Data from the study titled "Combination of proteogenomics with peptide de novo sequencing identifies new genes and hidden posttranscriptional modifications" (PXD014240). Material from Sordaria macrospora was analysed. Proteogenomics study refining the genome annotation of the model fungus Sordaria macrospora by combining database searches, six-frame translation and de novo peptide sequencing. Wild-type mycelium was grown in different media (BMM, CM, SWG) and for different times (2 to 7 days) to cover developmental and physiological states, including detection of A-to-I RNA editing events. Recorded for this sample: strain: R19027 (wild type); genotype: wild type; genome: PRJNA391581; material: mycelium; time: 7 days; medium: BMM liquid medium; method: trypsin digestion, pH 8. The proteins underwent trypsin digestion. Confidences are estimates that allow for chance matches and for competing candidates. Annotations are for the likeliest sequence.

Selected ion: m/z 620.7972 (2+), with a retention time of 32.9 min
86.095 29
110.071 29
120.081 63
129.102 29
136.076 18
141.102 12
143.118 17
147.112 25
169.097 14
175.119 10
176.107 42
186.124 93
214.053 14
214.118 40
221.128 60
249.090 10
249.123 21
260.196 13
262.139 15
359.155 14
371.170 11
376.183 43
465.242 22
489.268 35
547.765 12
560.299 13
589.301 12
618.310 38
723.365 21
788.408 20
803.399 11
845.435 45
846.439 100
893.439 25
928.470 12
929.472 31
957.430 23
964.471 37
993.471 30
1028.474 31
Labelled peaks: 147.112 (y1), 262.139 (y2), 376.183 (y3), 489.268 (y4), 618.310 (y5), 788.408 (y7), 845.435 (y8), 249.123 (b2), 129.102 (y1-H2O), 359.155 (y3-NH3), 928.470 (y9-CH4SO), 221.128 (a2), 86.095 (imm(L/I)), 120.081 (imm(F))
Suggested sequence: FTM[Oxidation]GGIEINDK [confident]
Molecular formula: C53H85N13O19S
Calculated monoisotopic mass: 1239.5805 Da
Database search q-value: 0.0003
From protein: fumarate reductase (NADH) (SMACR_05782, A0A8S8ZKZ3)
Residues the ladder does not order: F1-T2, G5-I6